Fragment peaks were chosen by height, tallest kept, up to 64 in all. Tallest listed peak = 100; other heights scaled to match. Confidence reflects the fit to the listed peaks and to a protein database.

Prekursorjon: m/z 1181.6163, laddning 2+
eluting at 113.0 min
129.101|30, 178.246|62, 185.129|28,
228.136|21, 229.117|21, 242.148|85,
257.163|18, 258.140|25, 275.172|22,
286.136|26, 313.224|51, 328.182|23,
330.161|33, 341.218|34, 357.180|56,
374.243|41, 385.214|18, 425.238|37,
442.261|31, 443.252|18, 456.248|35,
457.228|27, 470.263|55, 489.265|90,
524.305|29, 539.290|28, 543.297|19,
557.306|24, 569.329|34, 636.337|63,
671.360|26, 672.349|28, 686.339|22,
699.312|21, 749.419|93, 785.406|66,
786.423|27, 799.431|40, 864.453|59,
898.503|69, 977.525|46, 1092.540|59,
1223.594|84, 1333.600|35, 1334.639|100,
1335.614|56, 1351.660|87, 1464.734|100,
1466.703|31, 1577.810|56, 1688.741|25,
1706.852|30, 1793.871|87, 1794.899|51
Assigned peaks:
y2	275.172
y3	374.243
y4	489.265
y5	636.337
y6	749.419
y7	864.453
y8	977.525
y9	1092.540
y10	1223.594
y11	1351.660
y12	1464.734
y13	1577.810
y14	1706.852
y15	1793.871
b2	185.129
b3	242.148
b4	341.218
b5	470.263
b6	569.329
b8	785.406
b9	898.503
y1-H2O	129.101
y2-NH3	258.140
y11-NH3	1334.639
a4	313.224
VQ internal	228.136
VE internal	229.117
SELI internal	443.252
DLDL internal	457.228
Candidates:
- LAGVEVSELIQMDLDLFDVQK (99%)
Modifications: none
Molecular formula: C105H172N24O35S
Calculated monoisotopic mass: 2361.2138 Da
Error: +1.8 ppm
Intensity explained: 66%
Residues whose order the peaks leave open: L1-A2, Q20-K21

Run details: Cleaved with trypsin. Spectra were acquired by HCD fragmentation.